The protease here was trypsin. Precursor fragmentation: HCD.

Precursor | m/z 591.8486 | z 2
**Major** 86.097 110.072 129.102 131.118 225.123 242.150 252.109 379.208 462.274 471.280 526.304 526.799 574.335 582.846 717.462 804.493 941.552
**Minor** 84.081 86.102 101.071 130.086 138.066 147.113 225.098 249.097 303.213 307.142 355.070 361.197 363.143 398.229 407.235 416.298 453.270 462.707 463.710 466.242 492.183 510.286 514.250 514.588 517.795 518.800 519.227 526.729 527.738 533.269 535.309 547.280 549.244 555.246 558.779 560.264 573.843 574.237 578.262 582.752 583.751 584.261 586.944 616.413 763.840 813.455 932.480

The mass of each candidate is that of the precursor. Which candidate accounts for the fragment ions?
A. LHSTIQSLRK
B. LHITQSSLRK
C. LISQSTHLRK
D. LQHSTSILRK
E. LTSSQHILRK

Candidate D. In terms of matched b and y ions, the counts are 5 for A, 5 for B, 5 for C, 13 for D and 5 for E.

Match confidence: very strong, 99%
Ion assignments:
m/z 84.081: immonium K-NH3
m/z 86.097: immonium L/I
m/z 101.071: immonium Q
m/z 110.072: immonium H
m/z 129.102: y1-H2O
m/z 130.086: y1-NH3
m/z 147.113: y1
m/z 225.098: internal HS
m/z 225.123: b2-NH3
m/z 242.150: b2
m/z 303.213: y2
m/z 361.197: b3-H2O
m/z 379.208: b3
m/z 416.298: y3
m/z 462.274: y8-H2O++
m/z 466.242: b4
m/z 471.280: y8++
m/z 510.286: b9-NH3++
m/z 518.800: b9++
m/z 526.304: y9-H2O++
m/z 526.799: y9-NH3++
m/z 535.309: y9++
m/z 582.846: precursor-H2O++
m/z 616.413: y5
m/z 717.462: y6
m/z 804.493: y7
m/z 941.552: y8